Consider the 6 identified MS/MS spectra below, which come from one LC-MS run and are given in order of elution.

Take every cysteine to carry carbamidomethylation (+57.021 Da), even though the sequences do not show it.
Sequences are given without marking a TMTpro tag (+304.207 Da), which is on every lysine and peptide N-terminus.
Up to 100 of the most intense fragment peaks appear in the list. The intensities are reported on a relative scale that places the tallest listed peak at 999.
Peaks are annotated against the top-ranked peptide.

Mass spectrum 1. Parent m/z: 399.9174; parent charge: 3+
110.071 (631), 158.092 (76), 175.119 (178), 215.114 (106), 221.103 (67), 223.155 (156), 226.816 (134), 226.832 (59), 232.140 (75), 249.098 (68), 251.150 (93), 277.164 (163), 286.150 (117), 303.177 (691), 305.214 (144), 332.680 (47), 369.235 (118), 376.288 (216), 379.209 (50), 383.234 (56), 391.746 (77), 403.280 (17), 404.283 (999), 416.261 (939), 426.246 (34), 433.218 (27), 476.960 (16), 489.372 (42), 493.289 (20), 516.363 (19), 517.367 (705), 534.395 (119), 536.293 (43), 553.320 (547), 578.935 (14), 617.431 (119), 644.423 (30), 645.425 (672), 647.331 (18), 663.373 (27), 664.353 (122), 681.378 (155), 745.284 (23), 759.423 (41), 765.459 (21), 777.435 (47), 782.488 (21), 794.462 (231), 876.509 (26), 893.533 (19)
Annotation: 175.119 y1 | 232.140 y2 | 303.177 y3 | 416.261 y4 | 553.320 y5 | 277.164 y5++ | 681.378 y6 | 794.462 y7 | 404.283 b1 | 517.367 b2 | 645.425 b3 | 782.488 b4 | 391.746 b4++ | 158.092 y1-NH3 | 215.114 y2-NH3 | 286.150 y3-NH3 | 536.293 y5-NH3 | 664.353 y6-NH3 | 332.680 y6-NH3++ | 777.435 y7-NH3 | 765.459 b4-NH3 | 383.234 b4-NH3++ | 376.288 a1 | 489.372 a2 | 617.431 a3 | 223.155 internal HI-CO | 251.150 internal HI | 379.209 internal LQH | 110.071 Imm-H | 305.214 cleaved tag
Candidate sequences: {"VLQHIAGR": "99%"}
Mods: only the fixed ones; Theoretical neutral mass: 1196.7314 Da; Share of listed intensity explained: 89%; Backbone bonds with an ion: 7 of 7

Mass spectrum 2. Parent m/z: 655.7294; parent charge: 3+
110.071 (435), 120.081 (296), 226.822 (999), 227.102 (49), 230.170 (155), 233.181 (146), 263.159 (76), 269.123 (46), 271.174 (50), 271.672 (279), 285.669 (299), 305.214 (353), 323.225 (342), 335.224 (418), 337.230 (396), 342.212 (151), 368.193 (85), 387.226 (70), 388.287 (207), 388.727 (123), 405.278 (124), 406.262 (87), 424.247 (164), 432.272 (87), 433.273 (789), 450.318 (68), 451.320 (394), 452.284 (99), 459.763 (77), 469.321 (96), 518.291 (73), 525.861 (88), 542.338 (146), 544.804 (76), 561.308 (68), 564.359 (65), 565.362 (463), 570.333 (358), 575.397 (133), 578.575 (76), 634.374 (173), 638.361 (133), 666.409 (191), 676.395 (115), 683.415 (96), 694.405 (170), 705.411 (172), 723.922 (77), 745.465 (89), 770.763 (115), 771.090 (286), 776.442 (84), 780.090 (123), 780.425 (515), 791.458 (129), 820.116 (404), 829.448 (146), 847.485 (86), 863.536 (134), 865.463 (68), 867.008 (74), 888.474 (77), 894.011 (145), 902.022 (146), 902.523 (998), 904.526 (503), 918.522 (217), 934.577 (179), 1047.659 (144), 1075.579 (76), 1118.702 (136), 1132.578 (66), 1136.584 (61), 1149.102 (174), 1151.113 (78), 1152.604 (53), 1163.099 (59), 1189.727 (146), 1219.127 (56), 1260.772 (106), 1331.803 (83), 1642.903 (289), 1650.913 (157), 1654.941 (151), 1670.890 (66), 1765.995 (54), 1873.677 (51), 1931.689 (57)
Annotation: 863.536 y5 | 432.272 y5++ | 934.577 y6 | 1047.659 y7 | 1118.702 y8 | 1189.727 y9 | 1260.772 y10 | 1331.803 y11 | 666.409 y11++ | 723.922 y12++ | 406.262 b1 | 634.374 b3 | 705.411 b4 | 776.442 b5 | 847.485 b6 | 918.522 b7 | 305.214 cleaved tag
Candidate sequences: {"TLDAAAALAAANKR": "90%"}
Mods: only the fixed ones; Theoretical neutral mass: 1964.1664 Da; Share of listed intensity explained: 15%; Backbone bonds with an ion: 9 of 13

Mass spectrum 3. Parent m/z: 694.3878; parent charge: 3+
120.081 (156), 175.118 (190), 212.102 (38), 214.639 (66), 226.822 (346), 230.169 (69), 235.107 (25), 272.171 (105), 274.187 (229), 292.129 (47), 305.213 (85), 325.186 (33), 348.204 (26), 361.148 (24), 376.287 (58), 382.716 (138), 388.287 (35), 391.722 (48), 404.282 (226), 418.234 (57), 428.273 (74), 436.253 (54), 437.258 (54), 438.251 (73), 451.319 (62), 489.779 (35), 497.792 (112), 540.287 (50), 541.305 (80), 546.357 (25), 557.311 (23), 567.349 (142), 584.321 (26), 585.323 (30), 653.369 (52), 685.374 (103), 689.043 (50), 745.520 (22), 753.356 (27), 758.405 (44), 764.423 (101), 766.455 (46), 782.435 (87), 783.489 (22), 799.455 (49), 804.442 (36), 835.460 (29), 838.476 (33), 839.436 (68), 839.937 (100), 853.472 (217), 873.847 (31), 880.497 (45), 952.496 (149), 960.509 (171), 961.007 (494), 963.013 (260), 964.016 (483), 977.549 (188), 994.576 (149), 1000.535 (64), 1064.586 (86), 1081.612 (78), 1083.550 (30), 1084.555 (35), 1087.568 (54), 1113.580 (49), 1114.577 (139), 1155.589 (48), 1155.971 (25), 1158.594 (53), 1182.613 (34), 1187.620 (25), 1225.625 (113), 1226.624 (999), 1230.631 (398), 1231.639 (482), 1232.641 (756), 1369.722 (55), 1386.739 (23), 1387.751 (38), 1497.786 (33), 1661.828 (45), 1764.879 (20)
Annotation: 175.118 y1 | 272.171 y2 | 428.273 y3 | 214.639 y3++ | 557.311 y4 | 783.489 y6 | 994.576 y8 | 497.792 y8++ | 1081.612 y9 | 541.305 y9++ | 1386.739 y12 | 839.436 y14++ | 404.282 b1 | 567.349 b2 | 782.435 b4 | 853.472 b5 | 1000.535 b6 | 1087.568 b7 | 540.287 y4-NH3 | 653.369 y5-NH3 | 766.455 y6-NH3 | 880.497 y7-NH3 | 977.549 y8-NH3 | 1064.586 y9-NH3 | 1369.722 y12-NH3 | 1497.786 y13-NH3 | 764.423 b4-H2O | 835.460 b5-H2O | 376.287 a1 | 325.186 internal PNL | 120.081 Imm-F | 305.213 cleaved tag | 839.937 y14++ isotope
Candidate sequences: {"VYQSAFSPNLLERPR": "99%"}
Mods: only the fixed ones; Theoretical neutral mass: 2080.1390 Da; Share of listed intensity explained: 30%; Backbone bonds with an ion: 12 of 14

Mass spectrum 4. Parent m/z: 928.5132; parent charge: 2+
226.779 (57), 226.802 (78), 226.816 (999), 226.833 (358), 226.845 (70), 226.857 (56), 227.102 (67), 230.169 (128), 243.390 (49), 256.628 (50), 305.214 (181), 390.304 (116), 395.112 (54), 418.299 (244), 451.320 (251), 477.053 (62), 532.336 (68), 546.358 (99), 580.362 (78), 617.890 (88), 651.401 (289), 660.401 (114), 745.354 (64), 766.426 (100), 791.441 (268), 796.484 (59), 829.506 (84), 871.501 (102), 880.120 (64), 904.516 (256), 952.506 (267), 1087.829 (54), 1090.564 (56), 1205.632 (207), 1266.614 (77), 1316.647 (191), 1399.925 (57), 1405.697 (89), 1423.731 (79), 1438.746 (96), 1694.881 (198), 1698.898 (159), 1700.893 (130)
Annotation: 451.320 y1 | 580.362 y2 | 651.401 y3 | 766.426 y4 | 952.506 y5 | 418.299 b1 | 546.358 b3 | 660.401 b4 | 791.441 b5 | 904.516 b6 | 1205.632 b8 | 390.304 a1 | 305.214 cleaved tag
Candidate sequences: {"IGANMIWDAEK": "99%"}
Mods: only the fixed ones; Theoretical neutral mass: 1855.0159 Da; Share of listed intensity explained: 40%; Backbone bonds with an ion: 9 of 10

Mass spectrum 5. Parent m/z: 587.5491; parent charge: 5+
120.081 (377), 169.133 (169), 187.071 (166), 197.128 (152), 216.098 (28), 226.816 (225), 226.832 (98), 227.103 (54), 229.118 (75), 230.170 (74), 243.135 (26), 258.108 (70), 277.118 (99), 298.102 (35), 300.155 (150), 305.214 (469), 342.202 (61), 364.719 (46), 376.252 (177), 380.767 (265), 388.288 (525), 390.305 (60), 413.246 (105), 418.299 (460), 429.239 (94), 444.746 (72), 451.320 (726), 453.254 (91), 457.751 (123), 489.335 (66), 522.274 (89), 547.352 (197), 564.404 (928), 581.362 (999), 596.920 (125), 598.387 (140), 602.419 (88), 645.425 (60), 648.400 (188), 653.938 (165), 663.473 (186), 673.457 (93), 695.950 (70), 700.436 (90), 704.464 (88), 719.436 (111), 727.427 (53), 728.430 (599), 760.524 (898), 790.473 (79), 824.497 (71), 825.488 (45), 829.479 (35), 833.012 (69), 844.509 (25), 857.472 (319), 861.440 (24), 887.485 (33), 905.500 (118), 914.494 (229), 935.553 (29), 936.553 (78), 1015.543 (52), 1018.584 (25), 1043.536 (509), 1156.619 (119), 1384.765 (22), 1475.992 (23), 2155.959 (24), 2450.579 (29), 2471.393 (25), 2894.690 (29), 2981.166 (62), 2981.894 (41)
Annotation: 451.320 y1 | 564.404 y2 | 663.473 y3 | 760.524 y4 | 380.767 y4++ | 596.920 y5++ | 653.938 y6++ | 704.464 y7++ | 833.012 y10++ | 418.299 b1 | 581.362 b2 | 728.430 b3 | 857.472 b4 | 914.494 b5 | 1043.536 b6 | 1156.619 b7 | 645.425 y6-NH3++ | 695.950 y7-NH3++ | 824.497 y10-NH3++ | 390.305 a1 | 700.436 a3 | 829.479 a4 | 1015.543 a6 | 169.133 internal PV-CO | 187.071 internal EG | 197.128 internal PV | 216.098 internal TN | 229.118 internal ID | 243.135 internal EL | 258.108 internal DAA | 277.118 internal FE | 300.155 internal GEL | 342.202 internal LID | 547.352 internal NK | 648.400 internal TNK | 719.436 internal ATNK | 120.081 Imm-F | 305.214 cleaved tag
Candidate sequences: {"LYFEGELIDAATNKPVIK": "99%"}
Mods: only the fixed ones; Theoretical neutral mass: 2932.7095 Da; Share of listed intensity explained: 76%; Backbone bonds with an ion: 15 of 17

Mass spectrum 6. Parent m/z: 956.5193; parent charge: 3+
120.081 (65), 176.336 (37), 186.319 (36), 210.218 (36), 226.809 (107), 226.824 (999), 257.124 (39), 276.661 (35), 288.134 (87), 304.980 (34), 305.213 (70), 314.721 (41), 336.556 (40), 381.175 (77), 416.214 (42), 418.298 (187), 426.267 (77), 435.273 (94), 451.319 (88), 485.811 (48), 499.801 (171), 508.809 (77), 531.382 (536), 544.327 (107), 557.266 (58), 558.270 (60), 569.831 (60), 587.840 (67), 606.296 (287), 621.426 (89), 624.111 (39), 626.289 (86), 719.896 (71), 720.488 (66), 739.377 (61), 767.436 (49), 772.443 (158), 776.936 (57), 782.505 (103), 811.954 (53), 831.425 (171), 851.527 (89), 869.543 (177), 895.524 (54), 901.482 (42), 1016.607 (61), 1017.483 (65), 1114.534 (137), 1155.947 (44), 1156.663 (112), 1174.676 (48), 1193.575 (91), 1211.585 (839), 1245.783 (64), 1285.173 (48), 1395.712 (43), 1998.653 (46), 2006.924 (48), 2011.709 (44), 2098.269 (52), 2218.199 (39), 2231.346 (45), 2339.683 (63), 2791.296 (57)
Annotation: 831.425 y7 | 416.214 y7++ | 1017.483 y9 | 1114.534 y10 | 1211.585 y11 | 606.296 y11++ | 1395.712 y13 | 418.298 b1 | 531.382 b2 | 782.505 b5 | 869.543 b6 | 1016.607 b7 | 1174.676 b9 | 1193.575 y11-H2O | 851.527 b6-H2O | 1156.663 b9-H2O | 257.124 internal GQA | 381.175 internal PPGE | 120.081 Imm-F | 305.213 cleaved tag
Candidate sequences: {"ILPPGSFASIGQALPPGEPLSTEER": "90%"}
Mods: only the fixed ones; Theoretical neutral mass: 2866.5401 Da; Share of listed intensity explained: 46%; Backbone bonds with an ion: 11 of 24

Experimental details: Protease: trypsin. The measurements were made on Orbitrap Fusion Lumos.